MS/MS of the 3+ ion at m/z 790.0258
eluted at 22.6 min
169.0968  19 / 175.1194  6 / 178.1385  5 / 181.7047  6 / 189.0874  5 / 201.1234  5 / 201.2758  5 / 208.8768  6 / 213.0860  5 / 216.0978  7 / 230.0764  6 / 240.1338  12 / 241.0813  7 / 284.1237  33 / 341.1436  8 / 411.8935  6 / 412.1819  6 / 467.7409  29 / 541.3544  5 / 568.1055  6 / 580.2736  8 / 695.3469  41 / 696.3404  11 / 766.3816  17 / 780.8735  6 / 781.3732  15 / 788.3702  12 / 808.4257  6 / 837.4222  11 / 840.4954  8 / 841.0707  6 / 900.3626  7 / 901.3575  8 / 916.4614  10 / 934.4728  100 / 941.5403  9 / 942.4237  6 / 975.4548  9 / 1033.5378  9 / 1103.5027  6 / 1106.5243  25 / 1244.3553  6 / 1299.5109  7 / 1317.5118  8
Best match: QSETGGTQENDSTVPAAPQDAHK [strong]
Mods: none | Molecular formula: C95H150N30O41 | Calculated monoisotopic mass: 2367.0575 Da | Precursor mass error: -0.8 ppm | Bonds covered: 6 of 22 | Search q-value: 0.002 | From protein: FYVE, RhoGEF and PH domain containing 4a (fgd4a, A0A671U4V2) | Observed mass: 2367.056 Da | Order taken from the database: Q1-S2, E3-T13, P18-K23
Interpreted peaks: 169.0968 internal-PA | 189.0874 internal-ST | 201.1234 internal-TV | 216.0978 b2 | 230.0764 internal-ND | 240.1338 internal-PAA | 341.1436 internal-PQD | 412.1819 internal-APQD | 467.7409 y9(2+) | 580.2736 internal-PAAPQD | 695.3469 y6 | 766.3816 y7 | 837.4222 y8 | 900.3626 b9-H2O | 901.3575 b9-NH3 | 916.4614 y9-H2O | 934.4728 y9 | 1033.5378 y10 | 1317.5118 b13-H2O

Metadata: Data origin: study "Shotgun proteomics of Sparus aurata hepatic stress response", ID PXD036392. The sample material stems from Sparus aurata. Conditions of this sample: material: liver; trial: overcrowding; time: 54 days. Enzyme used for proteolysis: trypsin. What were the spectra measured on? Q Exactive.